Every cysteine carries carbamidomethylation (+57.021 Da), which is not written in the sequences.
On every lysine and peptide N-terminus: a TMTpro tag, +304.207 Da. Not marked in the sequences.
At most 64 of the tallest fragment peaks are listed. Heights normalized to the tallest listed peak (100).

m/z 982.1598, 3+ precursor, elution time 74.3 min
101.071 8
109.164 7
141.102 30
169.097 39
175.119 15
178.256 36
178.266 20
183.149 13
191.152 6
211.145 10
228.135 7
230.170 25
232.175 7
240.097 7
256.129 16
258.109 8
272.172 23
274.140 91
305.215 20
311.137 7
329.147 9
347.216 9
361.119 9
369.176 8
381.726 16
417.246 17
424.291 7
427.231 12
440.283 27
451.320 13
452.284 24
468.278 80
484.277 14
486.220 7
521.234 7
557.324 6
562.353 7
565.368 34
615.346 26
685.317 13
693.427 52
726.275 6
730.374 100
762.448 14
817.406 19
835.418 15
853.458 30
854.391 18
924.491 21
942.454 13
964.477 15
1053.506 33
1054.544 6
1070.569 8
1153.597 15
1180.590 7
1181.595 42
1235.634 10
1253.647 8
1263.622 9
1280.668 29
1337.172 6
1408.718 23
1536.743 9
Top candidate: FLQCAEQVQPPSSPTTGEAQPLPAS [good]
Theoretical neutral mass: 2943.4609 Da
Mass error: -1.1 ppm
Intensity explained: 39%
Neutral mass: 2943.458 Da
Order taken from the database: E6-Q7, P10-Q20, P21-L22, P23-S25
Identified fragments: y3 = 274.140, y5 = 484.277, y16 = 1536.743, b1 = 452.284, b2 = 565.368, b3 = 693.427, b4 = 853.458, b5 = 924.491, b7 = 1181.595, b8 = 1280.668, b9 = 1408.718, y3-H2O = 256.129, a1 = 424.291, a7 = 1153.597, int. GEA-H2O = 240.097, int. GEA = 258.109, int. AEQ-H2O = 311.137, int. AEQ = 329.147, int. CAE = 361.119, int. PPSS = 369.176, int. PTTGE = 486.220, imm Q = 101.071, tag ion = 305.215

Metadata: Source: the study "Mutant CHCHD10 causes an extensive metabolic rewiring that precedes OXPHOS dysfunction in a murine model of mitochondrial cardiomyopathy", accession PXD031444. The sample was sourced from Mus musculus. Experimental condition: material: heart. Proteins were digested with trypsin. The peptide ions were fragmented by HCD; the mass spectrometer was Orbitrap Fusion Lumos.